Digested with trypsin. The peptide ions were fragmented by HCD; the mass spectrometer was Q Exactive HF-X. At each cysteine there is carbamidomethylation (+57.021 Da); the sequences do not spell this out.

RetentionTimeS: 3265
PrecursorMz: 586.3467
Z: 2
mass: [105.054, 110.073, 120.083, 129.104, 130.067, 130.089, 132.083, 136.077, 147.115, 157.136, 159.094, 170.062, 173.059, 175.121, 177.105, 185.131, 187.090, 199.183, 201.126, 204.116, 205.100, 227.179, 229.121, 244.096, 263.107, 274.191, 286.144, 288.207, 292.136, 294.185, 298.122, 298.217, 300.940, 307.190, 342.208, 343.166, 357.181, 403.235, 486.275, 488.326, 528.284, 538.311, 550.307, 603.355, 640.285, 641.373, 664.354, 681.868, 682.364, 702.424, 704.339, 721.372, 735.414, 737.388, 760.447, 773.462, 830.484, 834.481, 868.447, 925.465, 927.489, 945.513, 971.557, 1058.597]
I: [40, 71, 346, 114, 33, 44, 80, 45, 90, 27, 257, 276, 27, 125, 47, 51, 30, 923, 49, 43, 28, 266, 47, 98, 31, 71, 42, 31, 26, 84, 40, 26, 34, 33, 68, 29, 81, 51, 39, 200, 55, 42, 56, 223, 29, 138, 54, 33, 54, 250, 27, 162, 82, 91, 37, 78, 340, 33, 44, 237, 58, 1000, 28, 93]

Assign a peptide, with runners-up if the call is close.
LLDGAVDSLIR (99%)

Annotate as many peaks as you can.
945.513 [y9], 199.183 [a2], 830.484 [y8], 227.179 [b2], 702.424 [y6], 603.355 [y5], 488.326 [y4], 175.121 [y1], 244.096 [internal-DGA], 1058.597 [y10], 357.181 [internal-LDGA], 773.462 [y7], 342.208 [b3], 201.126 [internal-SL], 229.121 [internal-LD], 286.144 [internal-LDG], 288.207 [y2], 343.166 [internal-DGAV], 173.059 [internal-DG]

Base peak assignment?
m/z: 945.513 | Ion: y9 | Description: the last 9 residues (DGAVDSLIR), charge 1+